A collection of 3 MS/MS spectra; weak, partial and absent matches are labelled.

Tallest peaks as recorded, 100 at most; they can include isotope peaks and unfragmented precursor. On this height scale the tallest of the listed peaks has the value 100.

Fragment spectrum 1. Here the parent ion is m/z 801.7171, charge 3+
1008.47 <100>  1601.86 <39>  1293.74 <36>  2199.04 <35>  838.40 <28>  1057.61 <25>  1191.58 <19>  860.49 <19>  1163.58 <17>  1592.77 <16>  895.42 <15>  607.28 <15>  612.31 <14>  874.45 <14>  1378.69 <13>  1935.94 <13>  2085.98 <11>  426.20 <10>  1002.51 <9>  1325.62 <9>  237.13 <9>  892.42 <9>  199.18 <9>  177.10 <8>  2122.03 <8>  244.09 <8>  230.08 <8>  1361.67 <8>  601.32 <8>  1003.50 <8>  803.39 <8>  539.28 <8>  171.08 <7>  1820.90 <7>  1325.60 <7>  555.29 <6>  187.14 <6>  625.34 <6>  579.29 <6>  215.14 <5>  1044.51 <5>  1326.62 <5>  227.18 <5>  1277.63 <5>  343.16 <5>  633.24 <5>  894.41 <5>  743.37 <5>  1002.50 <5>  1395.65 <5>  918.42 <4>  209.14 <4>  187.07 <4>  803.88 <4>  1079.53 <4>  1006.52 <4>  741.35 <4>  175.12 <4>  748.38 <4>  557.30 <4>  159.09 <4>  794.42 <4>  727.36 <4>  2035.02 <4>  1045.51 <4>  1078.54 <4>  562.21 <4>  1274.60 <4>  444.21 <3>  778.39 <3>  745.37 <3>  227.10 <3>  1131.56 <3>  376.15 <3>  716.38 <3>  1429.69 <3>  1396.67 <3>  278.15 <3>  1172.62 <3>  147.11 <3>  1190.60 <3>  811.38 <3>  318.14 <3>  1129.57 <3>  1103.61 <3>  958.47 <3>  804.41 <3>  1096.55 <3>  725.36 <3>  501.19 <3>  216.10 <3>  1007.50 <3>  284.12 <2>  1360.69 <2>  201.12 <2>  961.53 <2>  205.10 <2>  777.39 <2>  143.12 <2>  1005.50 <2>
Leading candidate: GFP(+15.99)GLEGHPGLP(+15.99)GFP(+15.99)GPEGPP(+15.99)GP(+15.99)R, probability 35% / GFP(+15.99)GLEGHPGLP(+15.99)GFP(+15.99)GPEGP(+15.99)P(+15.99)GPR, probability 35% / anything else, probability 30%
Ions assigned for the leading candidate:
- y1, 175.12
- a2, 177.10
- b2, 205.10
- y5++, 278.15
- int(GPE), 284.12
- b3, 318.14
- y5, 555.29
- int(P(+15.99)GLEGH), 607.28
- y6, 612.31
- y7, 741.35
- b8, 811.38
- y8, 838.40
- y9, 895.42
- y19++, 958.47
- y10, 1008.47
- b11, 1078.54
- a12, 1163.58
- b12, 1191.58
- y13, 1325.62
- y13 iso1, 1326.62
- b14, 1395.65
- y16, 1592.77
- y21, 2085.98
- y22, 2199.04

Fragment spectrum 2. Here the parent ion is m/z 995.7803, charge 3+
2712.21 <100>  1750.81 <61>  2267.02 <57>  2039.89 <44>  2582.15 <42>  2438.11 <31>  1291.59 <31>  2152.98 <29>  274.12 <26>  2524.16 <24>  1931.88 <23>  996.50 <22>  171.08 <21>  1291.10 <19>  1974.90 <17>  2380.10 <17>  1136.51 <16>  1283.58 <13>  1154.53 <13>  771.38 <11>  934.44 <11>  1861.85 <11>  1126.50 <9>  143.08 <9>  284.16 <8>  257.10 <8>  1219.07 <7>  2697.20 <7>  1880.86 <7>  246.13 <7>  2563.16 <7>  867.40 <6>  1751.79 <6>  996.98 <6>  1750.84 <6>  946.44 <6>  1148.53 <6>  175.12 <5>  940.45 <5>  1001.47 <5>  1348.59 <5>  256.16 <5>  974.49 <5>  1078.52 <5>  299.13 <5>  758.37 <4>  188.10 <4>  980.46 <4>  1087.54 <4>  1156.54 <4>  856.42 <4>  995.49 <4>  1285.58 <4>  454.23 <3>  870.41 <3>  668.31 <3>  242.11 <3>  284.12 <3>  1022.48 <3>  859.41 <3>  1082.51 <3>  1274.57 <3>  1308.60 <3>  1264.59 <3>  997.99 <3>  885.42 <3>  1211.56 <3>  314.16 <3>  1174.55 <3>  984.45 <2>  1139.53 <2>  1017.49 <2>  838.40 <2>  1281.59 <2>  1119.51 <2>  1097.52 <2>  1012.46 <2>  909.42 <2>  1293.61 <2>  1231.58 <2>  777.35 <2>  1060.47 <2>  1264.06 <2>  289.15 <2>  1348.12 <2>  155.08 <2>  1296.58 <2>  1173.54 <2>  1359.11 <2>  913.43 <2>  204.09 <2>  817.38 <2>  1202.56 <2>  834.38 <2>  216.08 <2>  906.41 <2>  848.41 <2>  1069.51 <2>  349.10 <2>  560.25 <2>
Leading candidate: LC(+57.02)MGSGLNLC(+57.02)EPNNK(+14.02)EGYYGYTGAFR, probability 85% / anything else, probability 15%
Modifications: carbamidomethylation on C2, carbamidomethylation on C10 and methylation on K15; Mass error: -2.2 ppm; Bond coverage: 17 of 25; Taxon: Homo sapiens
Ions assigned:
- y1, 175.12
- a2, 246.13
- b2, 274.12
- int(C(+57.02)MG), 349.10
- y7, 771.38
- y15-NH3++, 867.40
- y8, 934.44
- y16++, 940.45
- b9, 946.44
- y9, 1097.52
- b20++, 1136.51
- y10, 1154.53
- y21++, 1219.07
- y11, 1283.58
- y23++, 1291.10
- y23++ iso1, 1291.59
- y24-NH3++, 1348.12
- y15, 1750.81
- y16-H2O, 1861.85
- y17, 2039.89
- y18, 2152.98
- y19, 2267.02
- y20, 2380.10
- y22, 2524.16
- y23-H2O, 2563.16
- y24, 2712.21

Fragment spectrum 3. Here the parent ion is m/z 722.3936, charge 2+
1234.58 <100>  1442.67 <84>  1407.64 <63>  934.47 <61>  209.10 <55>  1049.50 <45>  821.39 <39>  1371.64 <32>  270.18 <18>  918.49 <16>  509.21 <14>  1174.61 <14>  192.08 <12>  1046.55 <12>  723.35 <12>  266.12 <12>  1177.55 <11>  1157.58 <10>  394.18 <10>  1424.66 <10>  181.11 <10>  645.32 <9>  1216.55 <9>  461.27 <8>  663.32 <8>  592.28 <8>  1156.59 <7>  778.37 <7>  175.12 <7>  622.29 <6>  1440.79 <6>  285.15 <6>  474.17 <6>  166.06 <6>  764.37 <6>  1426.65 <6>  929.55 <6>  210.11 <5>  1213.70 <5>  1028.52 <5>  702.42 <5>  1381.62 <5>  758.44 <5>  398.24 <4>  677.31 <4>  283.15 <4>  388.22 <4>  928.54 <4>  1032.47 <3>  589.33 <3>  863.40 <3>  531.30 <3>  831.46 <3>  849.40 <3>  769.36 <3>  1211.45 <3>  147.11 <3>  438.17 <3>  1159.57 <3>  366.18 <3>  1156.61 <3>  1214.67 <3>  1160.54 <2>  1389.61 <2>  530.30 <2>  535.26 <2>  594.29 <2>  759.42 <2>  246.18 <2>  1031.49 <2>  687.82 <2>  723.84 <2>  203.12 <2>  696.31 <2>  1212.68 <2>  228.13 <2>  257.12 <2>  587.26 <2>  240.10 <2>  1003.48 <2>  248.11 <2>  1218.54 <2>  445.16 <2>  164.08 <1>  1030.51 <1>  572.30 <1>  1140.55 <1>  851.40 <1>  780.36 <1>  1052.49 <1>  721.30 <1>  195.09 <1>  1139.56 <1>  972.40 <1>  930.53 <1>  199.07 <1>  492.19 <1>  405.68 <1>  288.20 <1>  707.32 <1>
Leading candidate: LK(+27.99)QQSELQSQVK, probability 40% / anything else, probability 60%
Ions assigned:
- y1, 147.11
- y2, 246.18
- b2, 270.18
- b3, 398.24
- y4, 461.27
- y5-NH3, 572.30
- y5, 589.33
- y6, 702.42
- y7, 831.46
- y8, 918.49
- y9, 1046.55
- y10-H2O, 1156.59
- y10-NH3, 1157.58
- y10, 1174.61

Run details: The sample was prepared from Homo sapiens. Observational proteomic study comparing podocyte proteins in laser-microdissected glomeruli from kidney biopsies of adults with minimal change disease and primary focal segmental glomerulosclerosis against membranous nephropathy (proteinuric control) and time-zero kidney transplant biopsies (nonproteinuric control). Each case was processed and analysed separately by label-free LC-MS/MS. Proteolytic enzyme: trypsin. Recorded on Q Exactive.